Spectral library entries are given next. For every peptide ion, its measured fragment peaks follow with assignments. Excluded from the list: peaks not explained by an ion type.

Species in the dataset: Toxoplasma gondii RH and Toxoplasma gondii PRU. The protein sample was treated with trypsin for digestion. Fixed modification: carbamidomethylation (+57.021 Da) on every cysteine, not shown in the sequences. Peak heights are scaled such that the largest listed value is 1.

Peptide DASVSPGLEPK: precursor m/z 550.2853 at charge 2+
129.103/0.124 [y1-H2O]
130.087/0.100 [y1-NH3]
147.113/0.113 [y1]
187.072/0.084 [b2]
244.166/0.177 [y2]
256.093/0.164 [b3-H2O]
274.104/0.086 [b3]
355.199/0.162 [y3-H2O]
397.209/0.224 [int PGLE]
640.367/0.887 [y6]
727.400/1.000 [y7]
913.496/0.348 [y9]
Probability: 99%

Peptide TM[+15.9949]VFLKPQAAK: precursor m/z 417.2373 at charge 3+
120.081/0.093 [immonium F]
129.103/0.222 [y1-H2O]
147.113/0.045 [y1]
185.092/0.050 [b2-CH4SO]
201.124/0.025 [y2-NH3]
226.119/0.063 [int PQ]
231.081/0.021 [b2-H2O]
242.187/0.036 [int LK]
247.145/0.052 [int VF]
249.090/0.118 [b2]
257.654/0.018 [y5++]
289.188/0.060 [y3]
297.156/0.082 [int PQA]
321.700/0.041 [y6++]
348.160/0.051 [b3]
368.194/0.116 [int PQAA]
394.181/0.045 [int M[+15.9949]VF]
399.235/0.037 [y4-H2O]
451.777/0.124 [y8++]
514.299/1.000 [y5]
642.393/0.399 [y6]
755.473/0.376 [y7]
Probability: 99%

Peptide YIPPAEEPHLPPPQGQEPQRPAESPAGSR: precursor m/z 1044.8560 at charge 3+
395.192/0.013 [int PPAE]
524.236/0.052 [int PPAEE]
574.294/0.013 [y6]
626.825/0.028 [y12++]
774.374/0.018 [y8]
871.432/0.124 [y9]
896.438/0.017 [y17++]
920.459/0.067 [y26+++]
936.459/0.011 [y18-NH3++]
944.967/0.078 [y18++]
952.805/1.000 [y27+++]
984.981/0.108 [y19-NH3++]
993.494/0.977 [y19++]
1050.040/0.111 [y20++]
1118.557/0.053 [y21++]
1167.090/0.568 [y22++]
1380.176/0.173 [y26++]
1428.704/0.141 [y27++]
Probability: 99%